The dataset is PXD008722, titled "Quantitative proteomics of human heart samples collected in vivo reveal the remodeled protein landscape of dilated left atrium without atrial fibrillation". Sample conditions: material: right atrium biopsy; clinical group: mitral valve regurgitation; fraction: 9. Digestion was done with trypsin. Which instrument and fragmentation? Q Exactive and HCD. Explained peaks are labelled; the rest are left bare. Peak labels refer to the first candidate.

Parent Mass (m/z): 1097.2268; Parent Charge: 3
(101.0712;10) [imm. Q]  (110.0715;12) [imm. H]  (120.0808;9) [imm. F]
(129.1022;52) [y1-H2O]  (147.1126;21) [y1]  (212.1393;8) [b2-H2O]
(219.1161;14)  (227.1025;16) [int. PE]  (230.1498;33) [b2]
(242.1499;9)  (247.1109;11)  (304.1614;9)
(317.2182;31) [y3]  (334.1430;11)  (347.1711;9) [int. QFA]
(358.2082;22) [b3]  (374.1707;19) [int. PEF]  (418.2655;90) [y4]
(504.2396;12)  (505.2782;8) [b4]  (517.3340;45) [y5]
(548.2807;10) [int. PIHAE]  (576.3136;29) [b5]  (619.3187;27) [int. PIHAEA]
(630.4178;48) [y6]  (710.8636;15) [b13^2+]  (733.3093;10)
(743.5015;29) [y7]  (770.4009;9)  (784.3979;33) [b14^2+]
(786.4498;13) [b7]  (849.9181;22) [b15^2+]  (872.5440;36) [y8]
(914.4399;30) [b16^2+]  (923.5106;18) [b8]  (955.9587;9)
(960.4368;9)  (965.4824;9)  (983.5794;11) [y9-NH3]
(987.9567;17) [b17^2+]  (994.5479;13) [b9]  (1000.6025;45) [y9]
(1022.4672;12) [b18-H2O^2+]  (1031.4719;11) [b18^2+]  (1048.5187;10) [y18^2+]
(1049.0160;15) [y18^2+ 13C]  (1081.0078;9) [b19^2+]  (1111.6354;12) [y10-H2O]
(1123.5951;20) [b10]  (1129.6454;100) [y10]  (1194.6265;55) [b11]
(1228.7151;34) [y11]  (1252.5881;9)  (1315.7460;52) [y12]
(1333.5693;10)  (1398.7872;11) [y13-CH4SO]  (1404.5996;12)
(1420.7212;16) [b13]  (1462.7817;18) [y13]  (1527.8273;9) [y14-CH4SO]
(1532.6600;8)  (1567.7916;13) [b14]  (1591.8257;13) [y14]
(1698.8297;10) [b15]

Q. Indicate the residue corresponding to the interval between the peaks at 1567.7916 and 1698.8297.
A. The step is 131.0381; methionine (M) has residue mass 131.0405 and matches it.

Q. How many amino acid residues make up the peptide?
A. Residue count: 29.

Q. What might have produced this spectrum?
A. TKQFAPIHAEAPEFMEM[Oxidation]SVEQEILVTGIK
Confidence: almost certain, 99%
Further peaks fit a co-eluting peptide: M[Oxidation]VSLLQEKNDLQLQVQAEQDNLNDAEER/3 at m/z 1096.20, with 247.1109: b2 | 304.1614: y2 | 334.1430: b3 | 504.2396: y4 | 733.3093: y6 | 960.4368: y8